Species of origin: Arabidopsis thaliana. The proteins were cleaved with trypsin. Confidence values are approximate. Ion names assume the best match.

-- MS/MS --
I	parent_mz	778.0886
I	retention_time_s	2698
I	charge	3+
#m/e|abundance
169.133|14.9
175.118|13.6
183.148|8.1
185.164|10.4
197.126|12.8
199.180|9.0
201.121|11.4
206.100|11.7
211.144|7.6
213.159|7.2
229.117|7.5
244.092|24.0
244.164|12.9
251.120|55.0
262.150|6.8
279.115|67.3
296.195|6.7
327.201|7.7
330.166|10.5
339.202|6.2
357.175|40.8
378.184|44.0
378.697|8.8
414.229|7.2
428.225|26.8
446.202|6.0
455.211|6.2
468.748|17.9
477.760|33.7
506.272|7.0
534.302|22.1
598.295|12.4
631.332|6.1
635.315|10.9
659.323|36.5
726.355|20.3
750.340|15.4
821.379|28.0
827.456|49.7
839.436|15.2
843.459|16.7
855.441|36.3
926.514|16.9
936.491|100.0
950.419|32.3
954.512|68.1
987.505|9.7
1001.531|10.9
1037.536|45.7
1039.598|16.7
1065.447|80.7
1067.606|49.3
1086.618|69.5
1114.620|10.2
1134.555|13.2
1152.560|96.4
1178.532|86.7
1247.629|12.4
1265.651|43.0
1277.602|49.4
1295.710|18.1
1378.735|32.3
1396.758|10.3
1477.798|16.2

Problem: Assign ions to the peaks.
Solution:
169.133	int. PV-CO
175.118	y1
183.148	int. PL-CO
185.164	int. VL-CO
197.126	int. PV
201.121	int. ID-CO
211.144	int. PL
213.159	int. VL
229.117	int. ID
296.195	int. PVV
330.166	b6²⁺
339.202	int. PLQ
428.225	b8²⁺
446.202	int. PGYQ
468.748	y7²⁺
477.760	b9²⁺
534.302	b10²⁺
598.295	y4
631.332	a6
659.323	b6
726.355	y5
839.436	y6
855.441	b8
926.514	a9
936.491	y7
954.512	b9
1037.536	y8
1039.598	a10
1067.606	b10
1134.555	y9-H2O
1152.560	y9
1247.629	y10-H2O
1265.651	y10
1295.710	b12
1378.735	y11
1396.758	b13
1477.798	y12

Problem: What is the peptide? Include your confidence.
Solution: GRPGYQPVVLIDTPLQFFER
Match confidence: confident

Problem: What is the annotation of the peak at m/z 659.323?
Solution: You are looking at b6 at m/z 659.323, which corresponds to the first 6 residues (GRPGYQ), charge 1+.

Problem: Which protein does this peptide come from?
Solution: Alpha,alpha-trehalose-phosphate synthase [UDP-forming] 5 (TPS5, O23617), residues 405 to 424.

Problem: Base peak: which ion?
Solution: That peak, m/z 936.491, is y7: the last 7 residues (PLQFFER), charge 1+.

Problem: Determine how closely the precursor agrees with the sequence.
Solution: Calc. m/z 778.0865, error +2.7 ppm.